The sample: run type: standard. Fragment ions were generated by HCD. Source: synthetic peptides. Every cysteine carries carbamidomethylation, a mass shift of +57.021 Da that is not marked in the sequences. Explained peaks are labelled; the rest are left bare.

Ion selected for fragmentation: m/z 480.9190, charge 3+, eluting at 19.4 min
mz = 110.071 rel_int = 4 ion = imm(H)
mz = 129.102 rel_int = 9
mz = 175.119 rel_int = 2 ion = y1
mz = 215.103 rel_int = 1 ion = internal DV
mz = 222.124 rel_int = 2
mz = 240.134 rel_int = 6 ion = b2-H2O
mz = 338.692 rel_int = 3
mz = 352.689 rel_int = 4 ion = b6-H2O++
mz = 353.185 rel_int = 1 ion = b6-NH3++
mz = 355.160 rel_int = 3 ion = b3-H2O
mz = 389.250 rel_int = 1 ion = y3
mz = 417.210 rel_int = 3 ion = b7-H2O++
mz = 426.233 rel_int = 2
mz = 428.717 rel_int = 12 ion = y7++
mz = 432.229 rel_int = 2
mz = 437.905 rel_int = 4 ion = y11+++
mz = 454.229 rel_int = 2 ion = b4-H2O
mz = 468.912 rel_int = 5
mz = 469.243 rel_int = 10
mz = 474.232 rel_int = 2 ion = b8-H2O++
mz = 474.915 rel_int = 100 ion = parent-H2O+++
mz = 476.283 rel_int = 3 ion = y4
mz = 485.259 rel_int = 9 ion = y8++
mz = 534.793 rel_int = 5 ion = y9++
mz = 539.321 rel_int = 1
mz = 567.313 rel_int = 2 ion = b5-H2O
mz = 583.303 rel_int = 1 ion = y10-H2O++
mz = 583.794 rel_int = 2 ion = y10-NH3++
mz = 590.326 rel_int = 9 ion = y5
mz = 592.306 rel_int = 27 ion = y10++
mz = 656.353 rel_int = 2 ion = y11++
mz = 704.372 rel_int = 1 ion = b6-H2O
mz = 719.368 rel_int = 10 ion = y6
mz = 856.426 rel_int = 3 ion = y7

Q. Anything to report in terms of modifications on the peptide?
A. No, there is none to report.

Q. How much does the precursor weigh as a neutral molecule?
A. Applying (m/z − 1.00728) × 3 yields 1439.735 Da.

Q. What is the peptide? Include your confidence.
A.
#1 EKDVLHENSTLR (confidence 99%)